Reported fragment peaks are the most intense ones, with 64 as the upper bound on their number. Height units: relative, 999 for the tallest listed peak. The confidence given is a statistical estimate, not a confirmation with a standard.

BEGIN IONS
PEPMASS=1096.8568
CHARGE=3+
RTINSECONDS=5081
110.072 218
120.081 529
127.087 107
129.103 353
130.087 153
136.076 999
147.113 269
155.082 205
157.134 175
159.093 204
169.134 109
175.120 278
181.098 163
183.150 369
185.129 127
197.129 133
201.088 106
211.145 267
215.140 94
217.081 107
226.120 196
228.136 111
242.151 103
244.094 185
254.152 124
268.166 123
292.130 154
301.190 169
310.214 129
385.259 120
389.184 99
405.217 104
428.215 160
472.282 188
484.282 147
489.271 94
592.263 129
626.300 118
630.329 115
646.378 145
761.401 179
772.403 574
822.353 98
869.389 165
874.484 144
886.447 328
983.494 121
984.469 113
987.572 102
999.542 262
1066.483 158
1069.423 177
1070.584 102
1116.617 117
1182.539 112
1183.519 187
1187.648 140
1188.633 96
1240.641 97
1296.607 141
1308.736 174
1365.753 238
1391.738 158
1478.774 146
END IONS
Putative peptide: HIGTQSGGMDQAIS(-h2o)VM(ox)AQSGFAELIDFNPIR
Confidence: 35%
Measured neutral mass: 3287.549 Da
Assignments:
120.081	imm F
175.120	y1
110.072	imm H
1183.519	b12
761.401	y6
869.389	b9
428.215	int. DQAI
1391.738	y12
292.130	int. SGF
1478.774	y13
646.378	y5
874.484	y7
1296.607	b13
1187.648	y10
592.263	b12^2
254.152	int. AIS(-h2o)
385.259	y3
1116.617	y9
987.572	y8
489.271	int. LIDF

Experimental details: The peptides come from proteins digested with trypsin. The experiment used HCD for fragmentation.